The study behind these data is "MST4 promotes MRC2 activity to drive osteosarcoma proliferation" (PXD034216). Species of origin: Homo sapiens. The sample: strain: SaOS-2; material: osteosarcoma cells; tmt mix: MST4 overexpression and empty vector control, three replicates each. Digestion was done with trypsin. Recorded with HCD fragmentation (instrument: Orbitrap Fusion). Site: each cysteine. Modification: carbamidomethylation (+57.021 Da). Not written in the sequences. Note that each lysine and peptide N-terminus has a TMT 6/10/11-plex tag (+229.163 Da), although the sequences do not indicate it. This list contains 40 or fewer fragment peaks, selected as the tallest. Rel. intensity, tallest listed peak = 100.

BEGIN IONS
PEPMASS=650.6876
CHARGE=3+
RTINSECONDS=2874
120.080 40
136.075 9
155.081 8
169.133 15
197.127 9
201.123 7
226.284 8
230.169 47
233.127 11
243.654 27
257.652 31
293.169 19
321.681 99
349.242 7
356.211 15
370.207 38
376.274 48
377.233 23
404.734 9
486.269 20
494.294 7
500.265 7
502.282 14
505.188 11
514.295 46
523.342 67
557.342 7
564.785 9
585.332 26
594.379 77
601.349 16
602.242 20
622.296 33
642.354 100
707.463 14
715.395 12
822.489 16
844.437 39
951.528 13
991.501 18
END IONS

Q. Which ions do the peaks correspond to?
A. 376.274 = y1 +K, 523.342 = y2 +F, 594.379 = y3 +A, 707.463 = y4 +I, 822.489 = y5 +D, 951.528 = y6 +E, 377.233 = b1 +F, 514.295 = b2 +H, 257.652 = b2²⁺, 585.332 = b3 +A, 293.169 = b3²⁺, 642.354 = b4 +G, 321.681 = b4²⁺, 370.207 = b5²⁺ +P, 500.265 = b7²⁺ +PY, 564.785 = b8²⁺ +E, 622.296 = b9²⁺ +D, 349.242 = a1, 557.342 = a3, 155.081 = GP internal, 505.188 = PYED internal, 602.242 = PPYED internal, 120.080 = F immonium, 136.075 = Y immonium, 230.169 = cleaved tag

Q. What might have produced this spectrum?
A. FHAGPPYEDIAFK, 0.99

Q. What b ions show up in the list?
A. b1, b2, b3, b4, b5, b7, b8 and b9.

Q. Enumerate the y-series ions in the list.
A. y1, y2, y3, y4, y5 and y6.